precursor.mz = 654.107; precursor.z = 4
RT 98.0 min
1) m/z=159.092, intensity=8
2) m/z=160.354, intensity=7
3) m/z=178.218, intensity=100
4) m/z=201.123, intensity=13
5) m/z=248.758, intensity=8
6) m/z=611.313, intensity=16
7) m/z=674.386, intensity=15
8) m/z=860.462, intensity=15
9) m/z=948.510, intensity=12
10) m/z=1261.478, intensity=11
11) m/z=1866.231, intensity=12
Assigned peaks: y6 = 674.386, y7 = 860.462, b5 = 611.313, imm(W) = 159.092
Match: LRPEDPVLK[GG]DLYLSWGTVLER, possible

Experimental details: Source organism: Homo sapiens. Sample details: strain: HEK293T; material: cells; genotype: mysterin RING finger mutant (H4014N) overexpression; extract: K-ε-GG ubiquitin remnant peptide enrichment. The proteins had been digested by trypsin. These are HCD spectra acquired on Orbitrap Fusion Lumos.